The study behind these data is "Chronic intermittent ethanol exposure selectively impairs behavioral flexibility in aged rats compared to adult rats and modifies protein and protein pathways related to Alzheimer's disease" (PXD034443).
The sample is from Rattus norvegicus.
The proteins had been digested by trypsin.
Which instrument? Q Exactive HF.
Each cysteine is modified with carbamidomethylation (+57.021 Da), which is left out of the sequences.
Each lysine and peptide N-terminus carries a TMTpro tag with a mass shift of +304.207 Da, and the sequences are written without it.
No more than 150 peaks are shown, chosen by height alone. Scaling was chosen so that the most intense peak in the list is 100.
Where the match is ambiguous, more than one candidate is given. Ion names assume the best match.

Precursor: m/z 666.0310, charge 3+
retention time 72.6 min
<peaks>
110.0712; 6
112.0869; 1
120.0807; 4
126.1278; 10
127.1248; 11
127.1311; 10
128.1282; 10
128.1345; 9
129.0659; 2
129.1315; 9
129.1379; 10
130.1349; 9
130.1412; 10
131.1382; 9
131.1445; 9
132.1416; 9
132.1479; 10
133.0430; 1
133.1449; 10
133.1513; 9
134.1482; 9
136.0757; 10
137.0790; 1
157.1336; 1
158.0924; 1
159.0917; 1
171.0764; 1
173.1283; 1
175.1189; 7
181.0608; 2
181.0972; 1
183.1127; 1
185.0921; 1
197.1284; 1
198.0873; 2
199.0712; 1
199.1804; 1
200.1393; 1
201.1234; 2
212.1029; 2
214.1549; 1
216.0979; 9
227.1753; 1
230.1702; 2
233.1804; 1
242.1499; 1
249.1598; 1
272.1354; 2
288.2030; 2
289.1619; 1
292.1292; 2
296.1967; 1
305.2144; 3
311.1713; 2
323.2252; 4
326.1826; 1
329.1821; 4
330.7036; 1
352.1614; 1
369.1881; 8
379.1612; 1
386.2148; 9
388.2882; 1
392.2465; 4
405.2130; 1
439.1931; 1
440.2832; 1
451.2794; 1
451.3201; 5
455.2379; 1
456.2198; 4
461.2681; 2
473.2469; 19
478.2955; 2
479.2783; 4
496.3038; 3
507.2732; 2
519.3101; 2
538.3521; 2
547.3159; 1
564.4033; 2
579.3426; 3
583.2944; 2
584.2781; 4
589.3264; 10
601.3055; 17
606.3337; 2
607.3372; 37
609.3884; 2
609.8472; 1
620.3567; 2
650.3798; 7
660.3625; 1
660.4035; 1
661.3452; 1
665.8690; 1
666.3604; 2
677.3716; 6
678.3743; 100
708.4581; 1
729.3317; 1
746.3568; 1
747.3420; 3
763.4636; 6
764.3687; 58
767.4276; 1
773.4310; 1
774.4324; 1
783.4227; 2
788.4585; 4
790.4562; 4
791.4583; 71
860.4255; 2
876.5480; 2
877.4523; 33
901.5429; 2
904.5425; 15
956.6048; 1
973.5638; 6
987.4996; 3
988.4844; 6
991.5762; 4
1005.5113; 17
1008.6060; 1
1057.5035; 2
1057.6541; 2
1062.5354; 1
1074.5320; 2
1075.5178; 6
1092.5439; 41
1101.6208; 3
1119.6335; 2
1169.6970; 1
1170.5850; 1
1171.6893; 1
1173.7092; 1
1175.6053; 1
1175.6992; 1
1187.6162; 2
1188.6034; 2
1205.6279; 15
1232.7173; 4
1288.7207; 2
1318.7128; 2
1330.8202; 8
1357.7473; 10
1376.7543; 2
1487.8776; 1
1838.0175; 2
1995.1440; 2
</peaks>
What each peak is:
175.12 → y1 +R
289.16 → y2 +N
386.21 → y3 +P
473.25 → y4 +S
601.31 → y5 +Q
764.37 → y6 +Y
877.45 → y7 +L
1005.51 → y8 +Q
1092.54 → y9 +S
1205.63 → y10 +L
1318.71 → y11 +L
392.25 → b1 +S
479.28 → b2 +S
607.34 → b3 +Q
678.37 → b4 +A
791.46 → b5 +L
904.54 → b6 +L
991.58 → b7 +S
1119.63 → b8 +Q
1232.72 → b9 +L
158.09 → y1-NH3
272.14 → y2-NH3
369.19 → y3-NH3
455.24 → y4-H2O
456.22 → y4-NH3
583.29 → y5-H2O
584.28 → y5-NH3
746.36 → y6-H2O
747.34 → y6-NH3
860.43 → y7-NH3
987.50 → y8-H2O
988.48 → y8-NH3
1074.53 → y9-H2O
1075.52 → y9-NH3
1187.62 → y10-H2O
1188.60 → y10-NH3
461.27 → b2-H2O
589.33 → b3-H2O
661.35 → b4-NH3
774.43 → b5-NH3
973.56 → b7-H2O
1101.62 → b8-H2O
451.28 → a2
579.34 → a3
650.38 → a4
763.46 → a5
876.55 → a6
173.13 → int. LS-CO
183.11 → int. LS-H2O
185.09 → int. SP
198.09 → int. SQ-H2O
199.18 → int. LL-CO
201.12 → int. LS
212.10 → int. PN
214.15 → int. QL-CO
216.10 → int. SQ
227.18 → int. LL
242.15 → int. QL
292.13 → int. YQ
311.17 → int. LSQ-H2O
329.18 → int. LSQ
379.16 → int. YQS
405.21 → int. QLY
112.09 → imm. R-NH3
136.08 → imm. Y
305.21 → tag ion
126.13 → reporter ion
127.12 → reporter ion
127.13 → reporter ion
128.13 → reporter ion
128.13 → reporter ion
129.13 → reporter ion
129.14 → reporter ion
130.13 → reporter ion
130.14 → reporter ion
131.14 → reporter ion
131.14 → reporter ion
132.14 → reporter ion
132.15 → reporter ion
133.14 → reporter ion
133.15 → reporter ion
134.15 → reporter ion
137.08 → imm. Y iso1
Suggested sequence: SSQALLSQLYQSPNR (prob. 99%)
Mods: only the fixed ones
Monoisotopic mass: 1995.0710 Da
Error: +0.1 ppm
Matched intensity: 85%
Protein: ELAV-like protein 4 (Elavl4, O09032)
Location: 222-236
Species: Rattus norvegicus
Observed mass: 1995.071 Da
Stretches of unproven order: none